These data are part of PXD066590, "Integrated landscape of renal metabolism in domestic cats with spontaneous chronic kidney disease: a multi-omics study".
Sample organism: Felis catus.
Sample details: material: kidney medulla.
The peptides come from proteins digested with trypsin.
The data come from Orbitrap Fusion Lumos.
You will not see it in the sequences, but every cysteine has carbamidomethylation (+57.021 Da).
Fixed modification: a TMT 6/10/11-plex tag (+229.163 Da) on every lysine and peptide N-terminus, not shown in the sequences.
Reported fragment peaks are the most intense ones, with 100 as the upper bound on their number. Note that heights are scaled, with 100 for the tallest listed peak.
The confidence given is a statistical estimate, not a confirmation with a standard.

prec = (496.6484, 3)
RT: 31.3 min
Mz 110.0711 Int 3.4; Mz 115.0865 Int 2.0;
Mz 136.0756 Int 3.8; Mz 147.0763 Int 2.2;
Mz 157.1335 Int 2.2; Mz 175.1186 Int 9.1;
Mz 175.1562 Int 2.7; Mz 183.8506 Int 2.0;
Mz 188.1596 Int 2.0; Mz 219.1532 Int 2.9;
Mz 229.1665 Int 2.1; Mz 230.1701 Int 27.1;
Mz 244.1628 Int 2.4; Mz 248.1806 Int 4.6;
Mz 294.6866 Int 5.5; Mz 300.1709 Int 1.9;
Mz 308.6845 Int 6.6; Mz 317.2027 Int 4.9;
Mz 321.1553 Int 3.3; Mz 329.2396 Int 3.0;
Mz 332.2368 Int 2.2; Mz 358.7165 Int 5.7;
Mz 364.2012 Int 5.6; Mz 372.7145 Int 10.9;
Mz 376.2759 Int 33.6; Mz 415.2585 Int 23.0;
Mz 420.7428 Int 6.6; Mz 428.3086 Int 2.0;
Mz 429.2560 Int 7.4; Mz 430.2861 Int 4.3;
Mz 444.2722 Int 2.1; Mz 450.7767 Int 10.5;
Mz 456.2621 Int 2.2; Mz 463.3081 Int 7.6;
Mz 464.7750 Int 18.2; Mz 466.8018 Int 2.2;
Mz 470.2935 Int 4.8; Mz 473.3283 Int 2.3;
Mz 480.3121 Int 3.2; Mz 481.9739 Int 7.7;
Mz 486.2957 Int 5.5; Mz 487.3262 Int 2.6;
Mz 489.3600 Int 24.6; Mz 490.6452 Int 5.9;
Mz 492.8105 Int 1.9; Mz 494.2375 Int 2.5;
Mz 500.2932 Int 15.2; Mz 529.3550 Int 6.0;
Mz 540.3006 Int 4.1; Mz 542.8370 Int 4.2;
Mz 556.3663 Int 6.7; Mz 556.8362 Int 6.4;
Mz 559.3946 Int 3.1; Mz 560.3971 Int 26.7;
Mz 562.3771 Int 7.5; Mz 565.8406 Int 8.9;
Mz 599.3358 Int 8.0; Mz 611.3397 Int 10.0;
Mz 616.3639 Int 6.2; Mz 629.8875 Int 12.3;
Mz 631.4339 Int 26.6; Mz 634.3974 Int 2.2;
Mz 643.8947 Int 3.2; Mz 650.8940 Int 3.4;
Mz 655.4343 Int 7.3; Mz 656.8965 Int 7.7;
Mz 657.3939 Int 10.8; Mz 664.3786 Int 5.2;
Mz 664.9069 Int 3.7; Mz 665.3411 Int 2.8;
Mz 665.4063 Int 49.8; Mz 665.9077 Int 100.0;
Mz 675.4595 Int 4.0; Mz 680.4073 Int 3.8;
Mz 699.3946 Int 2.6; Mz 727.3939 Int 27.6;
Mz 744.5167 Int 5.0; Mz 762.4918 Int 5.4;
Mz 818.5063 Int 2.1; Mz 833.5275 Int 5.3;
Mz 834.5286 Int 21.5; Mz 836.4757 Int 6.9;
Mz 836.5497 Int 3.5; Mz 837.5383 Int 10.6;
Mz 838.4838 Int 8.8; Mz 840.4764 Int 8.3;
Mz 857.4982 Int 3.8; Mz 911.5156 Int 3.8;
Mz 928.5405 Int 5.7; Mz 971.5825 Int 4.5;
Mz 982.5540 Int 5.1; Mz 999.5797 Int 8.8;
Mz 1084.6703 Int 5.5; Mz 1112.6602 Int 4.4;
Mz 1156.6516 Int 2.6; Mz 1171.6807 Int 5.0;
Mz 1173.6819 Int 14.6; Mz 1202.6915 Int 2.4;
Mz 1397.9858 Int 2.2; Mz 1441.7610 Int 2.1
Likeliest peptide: TREQLAALK
Confidence in the match: high, 99%
Molecular formula: C60[13C]8H120N16[15N]2O18
Error: -0.2 ppm
Matched intensity: 40%
Neutral mass: 1486.923 Da
Residues whose order the peaks leave open: T1-R2
Assignments:
376.2759 y1
727.3939 b4-NH3
230.1701 intact tag
560.3971 y3
631.4339 y4
489.3600 y2
464.7750 b6++
500.2932 b7++
372.7145 b4++
999.5797 b7
840.4764 b5-NH3
599.3358 b3-NH3
429.2560 b5++
420.7428 b5-NH3++
308.6845 b3++
556.8362 b8++
616.3639 b3
490.6452 p-H2O+++
928.5405 b6
364.2012 b4-NH3++
1084.6703 a8
982.5540 b7-NH3
744.5167 y5
470.2935 b2-NH3
971.5825 a7
1112.6602 b8
911.5156 b6-NH3
857.4982 b5
244.1628 b2++
456.2621 b6-NH3++
300.1709 b3-NH3++